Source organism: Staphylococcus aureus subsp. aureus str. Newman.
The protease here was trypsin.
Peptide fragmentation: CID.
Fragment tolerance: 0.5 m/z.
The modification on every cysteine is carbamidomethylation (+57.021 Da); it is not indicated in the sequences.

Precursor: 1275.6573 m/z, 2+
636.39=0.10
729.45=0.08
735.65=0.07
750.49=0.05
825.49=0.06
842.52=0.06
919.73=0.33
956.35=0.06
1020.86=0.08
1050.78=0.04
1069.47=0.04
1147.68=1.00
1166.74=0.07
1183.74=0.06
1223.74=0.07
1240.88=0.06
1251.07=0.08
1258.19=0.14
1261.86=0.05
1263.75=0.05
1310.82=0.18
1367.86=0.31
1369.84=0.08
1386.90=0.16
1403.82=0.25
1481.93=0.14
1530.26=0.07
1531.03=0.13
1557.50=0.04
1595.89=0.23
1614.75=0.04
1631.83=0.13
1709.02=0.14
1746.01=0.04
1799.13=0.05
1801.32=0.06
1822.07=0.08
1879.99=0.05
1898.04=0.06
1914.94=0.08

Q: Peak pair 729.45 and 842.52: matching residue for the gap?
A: Spacing 113.07 -> leucine or isoleucine (L/I), residue mass 113.08.

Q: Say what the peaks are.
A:
m/z 636.39: y6+
m/z 735.65: y7+
m/z 919.73: y9+
m/z 1050.78: y10+
m/z 1147.68: y11+
m/z 1310.82: y12+
m/z 1367.86: y13+
m/z 1481.93: y14+
m/z 1595.89: y15+
m/z 1709.02: y16+
m/z 1822.07: y17+
m/z 729.45: b6+
m/z 842.52: b7+
m/z 1183.74: b10+
m/z 1240.88: b11+
m/z 1403.82: b12+
m/z 1631.83: b14+
m/z 1914.94: b17+
m/z 825.49: b7-NH3+
m/z 1166.74: b10-NH3+
m/z 1223.74: b11-NH3+
m/z 1386.90: b12-NH3+
m/z 1614.75: b14-NH3+
m/z 1898.04: b17-NH3+

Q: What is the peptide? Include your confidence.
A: MLNEIQILNNGYPMPSVGLGVYK
Confidence: 99%

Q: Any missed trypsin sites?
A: Zero.

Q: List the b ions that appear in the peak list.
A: b6, b7, b10, b11, b12, b14 and b17.

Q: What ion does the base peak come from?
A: The peak at m/z 1147.68 belongs to y11+, i.e. the last 11 residues (PMPSVGLGVYK), charge 1+.